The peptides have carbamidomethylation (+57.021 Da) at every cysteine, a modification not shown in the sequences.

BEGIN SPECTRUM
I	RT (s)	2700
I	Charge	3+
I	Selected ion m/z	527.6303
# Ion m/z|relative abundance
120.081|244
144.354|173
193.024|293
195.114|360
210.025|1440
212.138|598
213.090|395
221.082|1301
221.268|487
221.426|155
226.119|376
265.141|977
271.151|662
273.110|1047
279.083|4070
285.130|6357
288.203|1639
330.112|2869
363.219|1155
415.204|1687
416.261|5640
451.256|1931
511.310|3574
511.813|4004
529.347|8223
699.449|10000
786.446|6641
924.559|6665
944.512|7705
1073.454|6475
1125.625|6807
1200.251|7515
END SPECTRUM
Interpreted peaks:
- y4, 416.261
- y5, 529.347
- y7, 699.449
- y9, 924.559
- y10^2, 511.310
- y10^2 13C, 511.813
Best candidate: ISGSNTPPQGLLALGR
Chance of being right: 90%
Molecular formula: C68H117N21O22
Theoretical neutral mass: 1579.8682 Da
Mass error: +0.5 ppm
Matched intensity: 38%
Cleavages seen: 5 of 15
Observed mass: 1579.869 Da
Order not fixed by the main ion series: I1-T6, P8-Q9, G10-L11, A13-R16

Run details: Proteolysis was carried out with trypsin. Run on Q Exactive.